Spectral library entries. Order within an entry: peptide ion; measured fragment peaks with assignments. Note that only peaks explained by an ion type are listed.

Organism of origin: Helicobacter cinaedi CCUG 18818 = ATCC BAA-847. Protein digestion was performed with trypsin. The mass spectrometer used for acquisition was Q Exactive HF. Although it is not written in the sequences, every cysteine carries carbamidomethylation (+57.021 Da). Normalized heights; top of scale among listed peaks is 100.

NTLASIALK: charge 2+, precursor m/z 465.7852
129.102 / 100 y_1-H2O
130.086 / 43 y_1-NH3
147.113 / 82 y_1
188.103 / 58 a_2
198.087 / 23 b_2-H2O
199.071 / 7 b_2-NH3
216.097 / 40 b_2
242.187 / 8 y_2-H2O
254.149 / 29 internal-LAS-H2O
260.197 / 38 y_2
272.160 / 46 internal-LAS
311.173 / 14 b_3-H2O
329.184 / 6 b_3
331.234 / 52 y_3
343.196 / 24 internal-ASIA
385.246 / 12 internal-LASI
444.319 / 18 y_4
457.271 / 10 precursor-NH3^2+
531.351 / 53 y_5
582.326 / 8 b_6-H2O
584.375 / 7 y_6-H2O
600.328 / 6 b_6
602.391 / 96 y_6
715.471 / 68 y_7
Posterior probability: 0.99

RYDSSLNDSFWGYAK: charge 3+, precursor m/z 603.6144
120.081 / 85 Imm-F
129.102 / 33 y_1-H2O
130.087 / 15 y_1-NH3
136.076 / 100 Imm-Y
147.113 / 31 y_1
159.092 / 29 Imm-W
200.139 / 6 y_2-H2O
201.123 / 8 y_2-NH3
218.150 / 19 y_2
221.092 / 4 internal-GY
228.135 / 5 internal-LN
230.077 / 11 internal-ND
244.109 / 8 internal-WG
334.156 / 4 internal-FW
381.214 / 12 y_3
407.170 / 10 internal-WGY
435.199 / 19 b_3
438.236 / 38 y_4
478.209 / 7 internal-SFWG
504.216 / 6 b_4-H2O
522.231 / 14 b_4
581.268 / 20 a_5
591.253 / 36 b_5-H2O
609.263 / 69 b_5
624.315 / 42 y_5
694.355 / 30 a_6
722.348 / 33 b_6
771.383 / 20 y_6
836.388 / 8 b_7
934.386 / 7 b_8-NH3
951.412 / 17 b_8
973.444 / 10 y_8
1020.429 / 8 b_9-H2O
1038.442 / 6 b_9
1087.493 / 7 y_9
Posterior probability: 0.99

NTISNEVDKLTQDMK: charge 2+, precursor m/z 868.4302
129.102 / 82 y_1-H2O
130.086 / 24 y_1-NH3
147.113 / 51 y_1
188.103 / 52 a_2
198.087 / 45 b_2-H2O
216.098 / 100 b_2
278.153 / 68 y_2
311.172 / 34 b_3-H2O
329.183 / 24 b_3
393.176 / 17 y_3
416.217 / 16 b_4
622.288 / 46 y_5
659.308 / 14 b_6
704.339 / 18 y_12^2+
735.371 / 35 y_6
760.886 / 23 y_13^2+
811.397 / 13 y_14^2+
859.913 / 16 precursor-NH3^2+
978.490 / 43 y_8
1077.560 / 43 y_9
1114.572 / 16 b_10
1206.599 / 21 y_10
1320.663 / 31 y_11
1389.668 / 15 y_12-H2O
1390.628 / 13 y_12-NH3
1407.683 / 76 y_12
1458.686 / 14 b_13
1520.737 / 16 y_13
Posterior probability: 0.99

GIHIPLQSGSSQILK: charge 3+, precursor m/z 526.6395
101.071 / 34 Imm-Q
110.072 / 41 Imm-H
129.102 / 44 y_1-H2O
130.086 / 24 y_1-NH3
143.118 / 9 a_2
147.113 / 35 y_1
171.113 / 8 b_2
232.093 / 5 internal-SGS
242.187 / 7 y_2-H2O
259.657 / 10 b_5^2+
260.197 / 26 y_2
290.162 / 20 b_3-H2O
308.171 / 100 b_3
316.202 / 7 b_6^2+
329.183 / 8 internal-LQS
360.153 / 8 internal-QSGS
373.282 / 17 y_3
393.262 / 16 a_4
416.213 / 5 internal-SSQI
421.256 / 70 b_4
465.255 / 10 y_9-H2O^2+
484.316 / 6 y_4-NH3
501.340 / 7 y_4
518.308 / 41 b_5
588.375 / 11 y_5
631.396 / 28 b_6
675.401 / 22 y_6
732.426 / 36 y_7
759.453 / 5 b_7
801.447 / 11 y_8-H2O
819.458 / 72 y_8
930.492 / 20 y_9-NH3
Posterior probability: 0.99

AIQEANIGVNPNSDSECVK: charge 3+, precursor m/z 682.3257
101.071 / 15 Imm-Q
129.102 / 49 y_1-H2O
130.086 / 12 y_1-NH3
147.113 / 21 y_1
157.097 / 7 internal-GV
157.134 / 68 a_2
184.108 / 7 internal-NP-CO
185.128 / 18 b_2
186.088 / 10 internal-AN
200.139 / 10 internal-NI-CO
212.103 / 33 internal-NP
214.119 / 5 internal-VN
228.134 / 9 internal-NI
230.114 / 6 internal-QE-CO
240.098 / 7 internal-QE-H2O
242.150 / 6 internal-IQ
246.181 / 7 y_2
258.109 / 18 internal-QE
271.140 / 9 internal-GVN
285.157 / 6 internal-NIG
297.119 / 7 internal-EAN-H2O
299.135 / 6 internal-PNS
299.172 / 5 internal-ANI
313.187 / 17 b_3
315.129 / 9 internal-EAN
329.145 / 15 internal-QEA
377.113 / 5 internal-SEC
384.225 / 6 internal-NIGV
406.212 / 27 y_3
414.162 / 11 internal-PNSD
428.215 / 5 internal-EANI
442.229 / 11 b_4
443.188 / 11 internal-QEAN
509.217 / 9 y_9-H2O^2+
509.714 / 22 y_9-NH3^2+
513.268 / 10 b_5
518.224 / 48 y_9^2+
535.256 / 12 y_4
575.247 / 5 y_10^2+
610.288 / 9 b_6-NH3
622.286 / 36 y_5
627.310 / 19 b_6
630.240 / 4 internal-PNSDSE
723.372 / 4 b_7-NH3
737.317 / 21 y_6
740.393 / 11 b_7
780.394 / 11 b_8-NH3
797.418 / 10 b_8
824.344 / 60 y_7
921.356 / 17 y_8-NH3
938.389 / 41 y_8
1017.429 / 8 y_9-H2O
1018.419 / 20 y_9-NH3
1035.441 / 100 y_9
1132.454 / 10 y_10-NH3
1149.484 / 20 y_10
1305.583 / 10 y_12
Posterior probability: 0.99